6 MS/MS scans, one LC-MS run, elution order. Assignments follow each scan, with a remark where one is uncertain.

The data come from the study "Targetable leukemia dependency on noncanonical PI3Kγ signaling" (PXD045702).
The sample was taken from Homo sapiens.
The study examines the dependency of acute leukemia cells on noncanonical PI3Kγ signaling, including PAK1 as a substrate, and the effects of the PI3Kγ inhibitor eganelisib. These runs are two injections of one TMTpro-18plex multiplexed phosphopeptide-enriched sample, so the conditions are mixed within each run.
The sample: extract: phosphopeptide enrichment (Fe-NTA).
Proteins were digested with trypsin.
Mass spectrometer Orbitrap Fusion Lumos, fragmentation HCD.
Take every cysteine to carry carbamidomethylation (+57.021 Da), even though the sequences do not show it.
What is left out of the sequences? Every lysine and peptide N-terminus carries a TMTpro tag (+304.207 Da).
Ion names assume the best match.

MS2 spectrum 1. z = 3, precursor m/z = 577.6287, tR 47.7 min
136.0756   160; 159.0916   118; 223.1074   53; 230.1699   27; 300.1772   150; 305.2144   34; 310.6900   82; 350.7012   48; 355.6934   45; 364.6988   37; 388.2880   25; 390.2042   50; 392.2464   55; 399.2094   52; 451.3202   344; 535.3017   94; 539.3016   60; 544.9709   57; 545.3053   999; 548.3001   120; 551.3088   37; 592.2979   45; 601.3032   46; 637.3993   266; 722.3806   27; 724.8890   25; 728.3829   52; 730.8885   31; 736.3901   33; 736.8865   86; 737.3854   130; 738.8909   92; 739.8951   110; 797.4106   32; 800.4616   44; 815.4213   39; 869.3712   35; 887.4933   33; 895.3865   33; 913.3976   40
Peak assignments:
y1 +K	451.3202
y2 +W	637.3993
y3 +Y	800.4616
y4 +S	887.4933
b1 +S	392.2464
y2-17(2+)	310.6900
b3-98	548.3001
b6-18	913.3976
precursor-98(3+)	544.9709
imm. Y	136.0756
imm. W	159.0916
cleaved tag	305.2144
Plausible peptides:
1. SSS(ph)PTSYWK, 0.75
2. SS(ph)SPTSYWK, 0.20
Measured neutral mass: 1729.864 Da

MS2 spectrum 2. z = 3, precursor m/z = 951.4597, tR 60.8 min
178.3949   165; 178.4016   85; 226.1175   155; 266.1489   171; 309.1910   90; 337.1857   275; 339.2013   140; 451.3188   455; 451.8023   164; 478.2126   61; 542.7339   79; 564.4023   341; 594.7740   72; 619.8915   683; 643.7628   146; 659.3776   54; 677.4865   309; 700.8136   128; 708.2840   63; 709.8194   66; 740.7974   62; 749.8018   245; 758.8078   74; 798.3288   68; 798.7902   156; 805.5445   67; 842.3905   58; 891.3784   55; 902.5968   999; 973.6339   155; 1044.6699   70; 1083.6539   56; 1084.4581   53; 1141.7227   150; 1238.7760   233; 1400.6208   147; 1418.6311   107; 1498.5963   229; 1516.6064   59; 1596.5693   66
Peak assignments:
y1 +K	451.3188
y2 +I	564.4023
y3 +L	677.4865
y4 +Q	805.5445
y5 +P	902.5968
y5(2+)	451.8023
y6 +A	973.6339
y7 +A	1044.6699
y8 +P	1141.7227
y9 +P	1238.7760
y9(2+)	619.8915
b3-98	659.3776
b5-98(2+)	478.2126
b6-98	1084.4581
b6-98(2+)	542.7339
b8-98(2+)	643.7628
b9-98(2+)	708.2840
b10-98	1516.6064
b10-18	1596.5693
b10-98(2+)	758.8078
b10-18(2+)	798.7902
b13-98(2+)	891.3784
int PQ	226.1175
int PPA	266.1489
int PPAA	337.1857
int PQL	339.2013
Plausible peptides:
1. RES(ph)ES(ph)ESDETPPAAPQLIK, 0.99
Theoretical neutral mass: 2851.3539 Da | Explained intensity: 77% | Measured neutral mass: 2851.357 Da

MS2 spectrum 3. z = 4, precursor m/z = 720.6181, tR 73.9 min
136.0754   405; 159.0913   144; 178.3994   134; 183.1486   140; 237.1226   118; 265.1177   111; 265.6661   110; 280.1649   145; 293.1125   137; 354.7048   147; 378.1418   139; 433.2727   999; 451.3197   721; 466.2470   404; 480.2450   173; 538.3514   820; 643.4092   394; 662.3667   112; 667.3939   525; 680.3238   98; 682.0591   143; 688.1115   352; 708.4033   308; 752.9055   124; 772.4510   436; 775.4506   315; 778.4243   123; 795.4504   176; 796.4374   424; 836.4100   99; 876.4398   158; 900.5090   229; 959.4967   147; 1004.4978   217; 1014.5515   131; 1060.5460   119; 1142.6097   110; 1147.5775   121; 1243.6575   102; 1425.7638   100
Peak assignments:
y1 +K	451.3197
y3 +PC	708.4033
y3(2+)	354.7048
b11(2+)	836.4100
imm. W	159.0913
Plausible peptides:
1. LNHRPS(ph)EPELNLNSWPCK, 0.35
2. LNHRPSEPELNLNS(ph)WPCK, 0.25
Measured neutral mass: 2878.443 Da

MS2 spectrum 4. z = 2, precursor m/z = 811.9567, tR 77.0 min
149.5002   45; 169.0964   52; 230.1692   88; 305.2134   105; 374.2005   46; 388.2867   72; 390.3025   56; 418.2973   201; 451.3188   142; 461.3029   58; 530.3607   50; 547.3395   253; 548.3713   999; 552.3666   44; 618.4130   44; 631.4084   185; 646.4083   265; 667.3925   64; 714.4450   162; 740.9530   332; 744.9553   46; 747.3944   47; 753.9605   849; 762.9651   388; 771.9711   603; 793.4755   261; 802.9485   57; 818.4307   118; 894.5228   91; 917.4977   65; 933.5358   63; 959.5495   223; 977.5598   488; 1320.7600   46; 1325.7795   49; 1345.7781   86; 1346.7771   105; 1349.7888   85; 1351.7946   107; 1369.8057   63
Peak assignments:
y1 +K	451.3188
y2 +P	548.3713
b1 +L	418.2973
b2 +E	547.3395
b3 +V	646.4083
b4 +F	793.4755
b5 +T	894.5228
y2-18	530.3607
y3-98	631.4084
b6-98	977.5598
a1	390.3025
a3	618.4130
precursor-98(2+)	762.9651
precursor-18(2+)	802.9485
cleaved tag	305.2134
Plausible peptides:
1. LEVFTT(ph)PK, 0.99
Theoretical neutral mass: 1621.8978 Da | Explained intensity: 50% | Measured neutral mass: 1621.899 Da

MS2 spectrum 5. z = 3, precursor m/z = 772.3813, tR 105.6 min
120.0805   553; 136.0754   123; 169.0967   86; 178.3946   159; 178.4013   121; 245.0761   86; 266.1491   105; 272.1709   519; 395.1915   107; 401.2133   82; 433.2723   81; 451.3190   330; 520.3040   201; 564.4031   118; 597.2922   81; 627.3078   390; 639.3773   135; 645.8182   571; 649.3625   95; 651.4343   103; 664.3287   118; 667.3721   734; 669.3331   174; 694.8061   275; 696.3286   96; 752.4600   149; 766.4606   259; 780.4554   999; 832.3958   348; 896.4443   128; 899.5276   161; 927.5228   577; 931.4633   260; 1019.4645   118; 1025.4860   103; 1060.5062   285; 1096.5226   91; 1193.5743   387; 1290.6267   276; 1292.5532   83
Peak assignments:
y2 +PR	272.1709
y3 +E	401.2133
y5 +PE	627.3078
y12(2+)	694.8061
b2 +GA	433.2723
b3 +S	520.3040
b4 +F	667.3721
b5 +L	780.4554
b6 +F	927.5228
y6-98	696.3286
y8-98	896.4443
y9-98	1025.4860
y10-98	1096.5226
y11-98	1193.5743
y11-98(2+)	597.2922
y12-98	1290.6267
y12-98(2+)	645.8182
b4-18	649.3625
a4	639.3773
a5	752.4600
a6	899.5276
int PA	169.0967
int PPA	266.1491
int PPAE	395.1915
imm. F	120.0805
Plausible peptides:
1. GASFLFPPAESLS(ph)PEEPR, 0.95
Theoretical neutral mass: 2314.1207 Da | Explained intensity: 72% | Measured neutral mass: 2314.122 Da

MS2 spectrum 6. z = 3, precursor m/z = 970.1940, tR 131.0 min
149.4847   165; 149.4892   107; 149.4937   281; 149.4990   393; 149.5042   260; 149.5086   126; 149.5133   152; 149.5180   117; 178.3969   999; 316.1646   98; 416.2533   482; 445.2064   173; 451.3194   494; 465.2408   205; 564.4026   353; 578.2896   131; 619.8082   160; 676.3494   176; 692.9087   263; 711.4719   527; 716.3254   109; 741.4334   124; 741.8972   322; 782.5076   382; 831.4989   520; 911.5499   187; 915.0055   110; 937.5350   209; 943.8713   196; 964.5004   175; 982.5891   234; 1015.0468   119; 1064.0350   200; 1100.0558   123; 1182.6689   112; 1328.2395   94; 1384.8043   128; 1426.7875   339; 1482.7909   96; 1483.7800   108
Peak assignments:
y1 +K	451.3194
y2 +L	564.4026
y3 +F	711.4719
y4 +A	782.5076
y5 +E	911.5499
y6 +A	982.5891
y8 +AE	1182.6689
y10 +PF	1426.7875
b5(2+)	465.2408
b7(2+) +PE	578.2896
b10 +TLL	1482.7909
b10(2+)	741.8972
b16(2+)	1064.0350
b5-98	831.4989
b5-98(2+)	416.2533
b8-18(2+)	619.8082
b9-18(2+)	676.3494
b10-98	1384.8043
b10-98(2+)	692.9087
b11-98(2+)	741.4334
b14-98(2+)	915.0055
b16-98(2+)	1015.0468
precursor-98(3+)	937.5350
int PFA	316.1646
int PFAE	445.2064
Plausible peptides:
1. SLSRT(ph)PETLLPFAEAEAFLK, 0.80
2. SLS(ph)RTPETLLPFAEAEAFLK, 0.10
3. S(ph)LSRTPETLLPFAEAEAFLK, 0.10
Measured neutral mass: 2907.560 Da